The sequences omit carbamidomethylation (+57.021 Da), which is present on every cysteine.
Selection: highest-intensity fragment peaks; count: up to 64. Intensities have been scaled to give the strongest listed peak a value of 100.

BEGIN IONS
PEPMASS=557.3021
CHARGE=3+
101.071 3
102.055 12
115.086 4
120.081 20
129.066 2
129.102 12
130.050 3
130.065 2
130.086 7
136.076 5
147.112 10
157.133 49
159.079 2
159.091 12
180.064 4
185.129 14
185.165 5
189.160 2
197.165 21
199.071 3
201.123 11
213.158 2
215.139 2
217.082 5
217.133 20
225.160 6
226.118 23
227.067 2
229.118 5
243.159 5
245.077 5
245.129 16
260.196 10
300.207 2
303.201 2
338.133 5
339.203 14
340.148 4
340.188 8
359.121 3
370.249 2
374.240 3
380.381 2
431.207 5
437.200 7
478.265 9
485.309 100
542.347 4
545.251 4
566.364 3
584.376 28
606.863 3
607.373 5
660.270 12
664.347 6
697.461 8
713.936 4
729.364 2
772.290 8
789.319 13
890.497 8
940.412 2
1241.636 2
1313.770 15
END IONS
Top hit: ALPFWNDEIVPQIK
Estimated confidence: very strong
Modifications: none
Molecular formula: C80H120N18O21
Calculated mass: 1668.8875 Da
Mass error: -1.8 ppm
Backbone bonds with an ion: 8 of 13
Protein: Phosphoglycerate mutase (pgam1a, Q7SZR4)
Protein positions: 163-176
Measured neutral mass: 1668.884 Da
Assignments: 147.112: y1, 260.196: y2, 485.309: y4, 243.159: y4++, 584.376: y5, 697.461: y6, 1241.636: y10, 185.129: b2, 729.364: b6, 129.102: y1-H2O, 130.086: y1-NH3, 157.133: a2, 185.165: IV-CO internal, 213.158: IV internal, 217.082: DE-CO internal, 217.133: PF-CO internal, 226.118: PQ internal, 227.067: DE-H2O internal, 245.077: DE internal, 245.129: PF internal, 339.203: PQI internal, 359.121: NDE internal, 431.207: PFW internal, 545.251: PFWN internal, 789.319: PFWNDE internal, 101.071: Q immonium, 102.055: E immonium, 120.081: F immonium, 159.091: W immonium

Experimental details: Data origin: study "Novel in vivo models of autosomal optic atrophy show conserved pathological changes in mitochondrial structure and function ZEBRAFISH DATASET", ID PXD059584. The specimen is from Danio rerio. The proteins underwent trypsin digestion. Tandem mass spectra were obtained on Q Exactive. Fragment m/z values are singly charged equivalents where a charge could be assigned, and as recorded otherwise.